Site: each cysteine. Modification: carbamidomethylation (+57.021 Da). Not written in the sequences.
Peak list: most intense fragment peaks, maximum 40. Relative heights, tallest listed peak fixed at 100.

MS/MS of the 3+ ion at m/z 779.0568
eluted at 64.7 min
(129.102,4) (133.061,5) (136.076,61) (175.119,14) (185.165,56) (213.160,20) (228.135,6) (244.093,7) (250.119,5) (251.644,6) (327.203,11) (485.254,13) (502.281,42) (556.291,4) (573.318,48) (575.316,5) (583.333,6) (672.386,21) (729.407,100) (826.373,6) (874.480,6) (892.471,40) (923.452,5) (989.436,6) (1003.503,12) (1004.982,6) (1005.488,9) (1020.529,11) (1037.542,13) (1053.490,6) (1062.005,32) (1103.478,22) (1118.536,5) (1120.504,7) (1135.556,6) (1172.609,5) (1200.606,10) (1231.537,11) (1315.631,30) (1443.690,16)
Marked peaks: 175.119 (y1 +R) | 502.281 (y4 +PMV) | 251.644 (y4²⁺) | 573.318 (y5 +A) | 672.386 (y6 +V) | 729.407 (y7 +G) | 892.471 (y8 +Y) | 1020.529 (y9 +Q) | 1135.556 (y10 +D) | 923.452 (y15²⁺) | 1004.982 (y16²⁺ +Y) | 1062.005 (y17²⁺ +N) | 213.160 (b2 +VI) | 327.203 (b3 +N) | 874.480 (b7) | 1037.542 (b8 +Y) | 1200.606 (b9 +Y) | 1315.631 (b10 +D) | 1443.690 (b11 +Q) | 485.254 (y4-NH3) | 556.291 (y5-NH3) | 1003.503 (y9-NH3) | 1053.490 (y17-NH3²⁺) | 185.165 (a2) | 1172.609 (a9) | 228.135 (int IN) | 244.093 (int DQ) | 136.076 (Y immonium) | 1005.488 (y16²⁺ M+1)
Candidate: VINYLRDYYDQYGVAPMVR
Match probability: 99%
Calculated monoisotopic mass: 2334.1467 Da
Matched intensity: 88%
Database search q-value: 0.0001
Measured neutral mass: 2334.149 Da
Order taken from the database: V1-I2, L5-D7, P16-V18

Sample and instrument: The proteins underwent trypsin digestion. How were the spectra acquired? On Orbitrap Exploris 480, using HCD.